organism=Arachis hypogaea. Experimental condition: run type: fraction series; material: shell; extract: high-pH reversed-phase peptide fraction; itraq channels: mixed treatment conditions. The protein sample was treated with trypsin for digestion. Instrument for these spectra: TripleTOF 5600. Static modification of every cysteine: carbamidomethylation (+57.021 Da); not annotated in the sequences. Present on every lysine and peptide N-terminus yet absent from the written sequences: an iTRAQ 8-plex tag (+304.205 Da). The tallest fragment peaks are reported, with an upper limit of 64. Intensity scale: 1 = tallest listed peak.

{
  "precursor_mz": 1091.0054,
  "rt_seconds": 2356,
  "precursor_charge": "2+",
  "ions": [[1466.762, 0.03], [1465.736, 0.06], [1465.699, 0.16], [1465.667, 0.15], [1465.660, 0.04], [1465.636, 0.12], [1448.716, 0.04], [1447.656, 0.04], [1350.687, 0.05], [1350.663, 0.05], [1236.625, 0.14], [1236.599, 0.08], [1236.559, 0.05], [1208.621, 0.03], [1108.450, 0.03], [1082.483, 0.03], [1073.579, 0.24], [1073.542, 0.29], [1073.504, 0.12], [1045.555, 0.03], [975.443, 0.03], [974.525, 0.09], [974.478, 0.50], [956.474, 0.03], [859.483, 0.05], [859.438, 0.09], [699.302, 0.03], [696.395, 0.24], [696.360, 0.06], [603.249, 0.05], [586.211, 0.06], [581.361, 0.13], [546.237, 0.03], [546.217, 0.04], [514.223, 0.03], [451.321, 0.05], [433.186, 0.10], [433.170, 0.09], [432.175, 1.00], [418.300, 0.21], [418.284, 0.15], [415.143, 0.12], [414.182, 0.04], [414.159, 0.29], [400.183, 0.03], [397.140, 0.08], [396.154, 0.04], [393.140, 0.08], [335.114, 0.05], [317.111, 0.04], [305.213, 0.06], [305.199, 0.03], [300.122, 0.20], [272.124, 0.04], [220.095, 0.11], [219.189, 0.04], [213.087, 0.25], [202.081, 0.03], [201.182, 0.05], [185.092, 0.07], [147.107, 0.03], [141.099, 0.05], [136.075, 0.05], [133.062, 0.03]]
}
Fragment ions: 133.062: y_1 | 136.075: Imm-Y | 185.092: int. PD-28 | 202.081: y_2-18 | 213.087: int. PD | 220.095: y_2 | 300.122: int. PDS | 305.213: whole tag | 317.111: y_3-18 | 335.114: y_3 | 393.140: int. YND | 400.183: int. NDLG | 414.159: y_4-18 | 415.143: y_4-17 | 418.300: b_1 | 432.175: y_4 | 546.217: y_5 | 581.361: b_2 | 586.211: y_6-17 | 696.395: b_3 | 699.302: y_7-17 | 859.438: b_4 | 956.474: b_5-18 | 974.478: b_5 | 1045.555: a_6 | 1073.542: b_6 | 1082.483: precursor-17^2+ | 1108.450: y_10 | 1208.621: a_7 | 1236.599: b_7 | 1350.663: b_8 | 1447.656: b_9-18 | 1465.667: b_9
Best hit: IYDYDVYNDLGNPDSN
Posterior probability: 99%
PTMs: only the fixed ones
Monoisotopic mass: 2179.9853 Da
Bond coverage: 14 of 15
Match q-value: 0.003
Precursor neutral mass: 2179.996 Da
Specificity: one end was not made by the enzyme